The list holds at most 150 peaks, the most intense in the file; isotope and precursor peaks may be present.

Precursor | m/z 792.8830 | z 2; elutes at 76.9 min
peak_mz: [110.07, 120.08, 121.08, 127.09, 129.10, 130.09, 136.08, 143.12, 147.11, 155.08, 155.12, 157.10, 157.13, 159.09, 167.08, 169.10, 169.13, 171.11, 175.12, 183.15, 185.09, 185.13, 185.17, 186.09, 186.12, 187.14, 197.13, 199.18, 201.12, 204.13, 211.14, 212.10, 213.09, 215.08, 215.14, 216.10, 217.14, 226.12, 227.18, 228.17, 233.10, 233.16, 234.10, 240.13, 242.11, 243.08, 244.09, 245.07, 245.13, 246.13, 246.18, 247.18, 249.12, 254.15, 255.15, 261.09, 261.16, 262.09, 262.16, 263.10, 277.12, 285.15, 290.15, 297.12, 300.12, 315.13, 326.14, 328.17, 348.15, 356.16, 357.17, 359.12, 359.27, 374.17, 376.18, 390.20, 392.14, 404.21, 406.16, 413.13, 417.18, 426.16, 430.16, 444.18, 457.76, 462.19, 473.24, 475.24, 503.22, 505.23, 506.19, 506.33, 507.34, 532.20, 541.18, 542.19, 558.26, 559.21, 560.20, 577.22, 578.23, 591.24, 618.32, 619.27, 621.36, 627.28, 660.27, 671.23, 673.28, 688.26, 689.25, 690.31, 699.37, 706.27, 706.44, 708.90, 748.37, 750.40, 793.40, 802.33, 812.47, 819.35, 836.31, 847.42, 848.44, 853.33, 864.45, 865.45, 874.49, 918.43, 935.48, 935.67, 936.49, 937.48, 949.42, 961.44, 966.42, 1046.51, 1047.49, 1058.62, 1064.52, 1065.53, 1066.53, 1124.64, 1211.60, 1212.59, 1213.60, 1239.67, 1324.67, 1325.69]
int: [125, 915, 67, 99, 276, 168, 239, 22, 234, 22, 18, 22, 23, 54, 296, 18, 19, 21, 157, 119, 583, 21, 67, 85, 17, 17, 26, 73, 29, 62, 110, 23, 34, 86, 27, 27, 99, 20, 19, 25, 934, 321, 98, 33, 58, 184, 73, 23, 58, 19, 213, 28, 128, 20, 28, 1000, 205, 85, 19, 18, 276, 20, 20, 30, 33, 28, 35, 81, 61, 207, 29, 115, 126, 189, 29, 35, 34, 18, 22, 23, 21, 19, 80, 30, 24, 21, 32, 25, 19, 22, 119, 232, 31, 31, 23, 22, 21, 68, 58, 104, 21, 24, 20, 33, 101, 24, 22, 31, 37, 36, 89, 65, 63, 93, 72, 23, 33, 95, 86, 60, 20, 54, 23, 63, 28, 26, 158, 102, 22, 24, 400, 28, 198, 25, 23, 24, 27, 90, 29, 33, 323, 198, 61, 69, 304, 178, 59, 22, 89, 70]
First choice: EMLFEANEDFIVK (almost certain)
Modified residues: none; Calculated mass: 1583.7541 Da; Precursor error: -1.7 ppm; Neutral mass: 1583.751 Da; Residues the ladder does not order: E1-M2
Matched peaks:
imm(F): 120.08
imm(F) isotope: 121.08
y1-H2O: 129.10
y1-NH3: 130.09
y1: 147.11
int(NE-CO): 216.10
int(ML-CO): 217.14
y2-H2O: 228.17
a2: 233.10
int(LF-CO): 233.16
a2 isotope: 234.10
b2-H2O: 243.08
int(NE): 244.09
int(ML): 245.13
y2: 246.18
y2 isotope: 247.18
int(FE-CO): 249.12
b2: 261.09
int(LF): 261.16
b2 isotope: 262.09
int(LF) isotope: 262.16
int(DF): 263.10
int(FE): 277.12
int(EAN-H2O): 297.12
int(EAN): 315.13
int(FEA): 348.15
b3-H2O: 356.16
b3-H2O isotope: 357.17
int(NED): 359.12
y3: 359.27
b3: 374.17
int(DFI): 376.18
int(LFE): 390.20
int(EDF): 392.14
int(ANED): 430.16
int(EDFI): 505.23
y4: 506.33
y4 isotope: 507.34
y5: 621.36
y6: 750.40
y7-NH3: 847.42
y7: 864.45
y7 isotope: 865.45
y8: 935.48
y8 isotope: 936.49
y9-H2O: 1046.51
y9-NH3: 1047.49
y9: 1064.52
y9 isotope: 1065.53
y9 2nd isotope: 1066.53
y10: 1211.60
y10 isotope: 1212.59
y11: 1324.67

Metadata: The biological source of the sample is Dreissena polymorpha. The proteins had been digested by trypsin. Spectra from Q Exactive HF.